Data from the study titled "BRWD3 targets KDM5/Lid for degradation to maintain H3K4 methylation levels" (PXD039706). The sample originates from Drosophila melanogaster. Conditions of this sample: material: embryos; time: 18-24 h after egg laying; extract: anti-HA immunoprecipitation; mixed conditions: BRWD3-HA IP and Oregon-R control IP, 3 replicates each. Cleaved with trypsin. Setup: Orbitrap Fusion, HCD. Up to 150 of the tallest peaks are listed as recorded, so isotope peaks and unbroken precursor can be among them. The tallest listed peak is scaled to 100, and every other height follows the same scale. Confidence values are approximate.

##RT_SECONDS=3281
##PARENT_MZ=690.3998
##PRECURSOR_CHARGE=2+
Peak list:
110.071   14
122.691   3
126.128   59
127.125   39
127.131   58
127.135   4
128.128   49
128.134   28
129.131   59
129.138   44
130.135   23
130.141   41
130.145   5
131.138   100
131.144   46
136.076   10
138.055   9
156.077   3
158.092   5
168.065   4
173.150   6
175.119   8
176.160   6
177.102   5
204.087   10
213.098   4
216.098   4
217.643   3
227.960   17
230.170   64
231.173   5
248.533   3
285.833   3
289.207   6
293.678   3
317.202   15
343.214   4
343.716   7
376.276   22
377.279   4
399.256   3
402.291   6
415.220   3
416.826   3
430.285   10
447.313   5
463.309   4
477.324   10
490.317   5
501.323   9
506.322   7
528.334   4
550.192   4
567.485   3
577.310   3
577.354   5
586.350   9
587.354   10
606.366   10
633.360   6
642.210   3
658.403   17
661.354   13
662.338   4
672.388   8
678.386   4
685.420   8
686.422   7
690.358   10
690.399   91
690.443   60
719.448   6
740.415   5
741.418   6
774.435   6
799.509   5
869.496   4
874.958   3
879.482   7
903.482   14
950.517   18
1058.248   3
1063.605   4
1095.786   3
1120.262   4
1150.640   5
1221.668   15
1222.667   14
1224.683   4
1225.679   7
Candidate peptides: {"(+229.16)-SIAC(+57.02)IETK(+229.16)": 0.99}
Modified residues: a TMT 6/10/11-plex tag on the N-terminus, carbamidomethylation on C4 and a TMT 6/10/11-plex tag on K8
Elemental formula: C54[13C]8H108N12[15N]2O18S
Monoisotopic mass: 1378.7896 Da
Bonds covered: 7 of 7
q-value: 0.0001
Peak labels: 126.128 is tag reporter, 127.125 is tag reporter, 127.131 is tag reporter, 127.135 is tag reporter, 128.128 is tag reporter, 128.134 is tag reporter, 129.131 is tag reporter, 129.138 is tag reporter, 130.135 is tag reporter, 130.141 is tag reporter, 130.145 is tag reporter, 131.138 is tag reporter, 131.144 is tag reporter, 230.170 is cleaved tag, 231.173 is cleaved tag iso1, 289.207 is a1, 317.202 is b1, 376.276 is y1, 377.279 is y1 iso1, 402.291 is a2, 430.285 is b2, 477.324 is y2, 501.323 is b3, 606.366 is y3, 633.360 is a4, 661.354 is b4, 690.399 is precursor^2+, 719.448 is y4, 774.435 is b5, 879.482 is y5, 903.482 is b6, 950.517 is y6, 1063.605 is y7